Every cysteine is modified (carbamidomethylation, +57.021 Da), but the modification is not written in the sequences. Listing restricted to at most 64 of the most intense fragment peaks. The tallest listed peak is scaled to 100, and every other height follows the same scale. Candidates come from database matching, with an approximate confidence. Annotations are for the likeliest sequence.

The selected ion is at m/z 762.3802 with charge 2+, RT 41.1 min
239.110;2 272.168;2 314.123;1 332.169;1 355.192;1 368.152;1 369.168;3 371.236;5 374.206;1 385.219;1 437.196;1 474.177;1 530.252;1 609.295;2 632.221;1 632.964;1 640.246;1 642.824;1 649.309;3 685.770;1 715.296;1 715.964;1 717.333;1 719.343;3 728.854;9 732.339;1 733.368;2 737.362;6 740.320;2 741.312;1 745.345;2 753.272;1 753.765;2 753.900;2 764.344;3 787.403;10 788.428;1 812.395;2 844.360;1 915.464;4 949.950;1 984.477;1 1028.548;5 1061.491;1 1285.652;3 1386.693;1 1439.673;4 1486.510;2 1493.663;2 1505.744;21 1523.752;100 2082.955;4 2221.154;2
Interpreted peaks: 272.168 [y2] | 371.236 [y3] | 787.403 [y7] | 915.464 [y8] | 1028.548 [y9] | 1285.652 [y11] | 1386.693 [y12] | 239.110 [b2] | 368.152 [b3] | 609.295 [b5] | 737.362 [b6] | 719.343 [b6-18] | 1523.752 [precursor]
Likeliest peptide: HTEQLQPFGDVPR [0.99]
Modified residues: none | Formula: C67H102N20O21 | Theoretical neutral mass: 1522.7528 Da | Matched intensity: 62% | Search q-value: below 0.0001 | Source protein: Glypican 4 (gpc4, A0A8D0AXH4) | Position in protein: 199-211 | Observed mass: 1522.746 Da

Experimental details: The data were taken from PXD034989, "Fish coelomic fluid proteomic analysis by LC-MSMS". Digest: trypsin. Acquired on timsTOF Pro.